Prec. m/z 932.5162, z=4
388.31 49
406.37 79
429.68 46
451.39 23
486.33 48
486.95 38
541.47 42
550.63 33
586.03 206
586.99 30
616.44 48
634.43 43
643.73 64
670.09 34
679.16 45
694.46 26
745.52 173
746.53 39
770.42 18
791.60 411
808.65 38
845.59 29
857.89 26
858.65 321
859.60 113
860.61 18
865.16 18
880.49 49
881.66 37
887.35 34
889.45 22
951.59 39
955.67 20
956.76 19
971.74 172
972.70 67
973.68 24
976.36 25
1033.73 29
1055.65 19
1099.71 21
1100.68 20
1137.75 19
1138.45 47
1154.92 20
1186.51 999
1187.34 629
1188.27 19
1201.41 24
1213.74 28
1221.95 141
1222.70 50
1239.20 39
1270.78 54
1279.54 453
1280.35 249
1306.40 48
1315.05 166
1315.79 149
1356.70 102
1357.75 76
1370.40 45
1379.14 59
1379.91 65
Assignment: [+304.2054]-TPIEILQADAPPIIVGEEYPRNPLVLVYM[+15.9949]R (0.90)
Monoisotopic mass: 3726.0373 Da
Mass error: -0.4 ppm
Matched intensity: 52%
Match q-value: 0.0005
Protein: ubiquitinyl hydrolase 1 (Otud6b, A0A1W2Q6D9)
Position in protein: 271-300
Observed mass: 3726.036 Da
Fragment annotation:
388.31 49 ?
406.37 79 b1
429.68 46 ?
451.39 23 ?
486.33 48 ?
486.95 38 ?
541.47 42 ?
550.63 33 ?
586.03 206 b8^2+
586.99 30 ?
616.44 48 b3
634.43 43 ?
643.73 64 ?
670.09 34 ?
679.16 45 ?
694.46 26 ?
745.52 173 b4
746.53 39 b4 13C
770.42 18 ?
791.60 411 ?
808.65 38 ?
845.59 29 ?
857.89 26 ?
858.65 321 b5
859.60 113 b5 13C
860.61 18 ?
865.16 18 ?
880.49 49 ?
881.66 37 ?
887.35 34 ?
889.45 22 ?
951.59 39 ?
955.67 20 ?
956.76 19 ?
971.74 172 b6
972.70 67 b6 13C
973.68 24 ?
976.36 25 ?
1033.73 29 ?
1055.65 19 ?
1099.71 21 b7
1100.68 20 ?
1137.75 19 ?
1138.45 47 ?
1154.92 20 ?
1186.51 999 y20^2+
1187.34 629 ?
1188.27 19 ?
1201.41 24 ?
1213.74 28 ?
1221.95 141 y21^2+
1222.70 50 ?
1239.20 39 ?
1270.78 54 ?
1279.54 453 y22^2+
1280.35 249 ?
1306.40 48 ?
1315.05 166 y23^2+
1315.79 149 ?
1356.70 102 b10
1357.75 76 b10 13C
1370.40 45 ?
1379.14 59 ?
1379.91 65 ?

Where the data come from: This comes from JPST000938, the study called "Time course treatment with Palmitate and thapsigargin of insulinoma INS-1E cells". The sample was sourced from Rattus rattus. Recorded for this sample: material: INS-1E insulinoma cells; strain: INS-1E. Proteolysis was carried out with trypsin. Acquisition: CID on LTQ Orbitrap Velos. Fragment masses are of low resolution, good to about 0.5 m/z.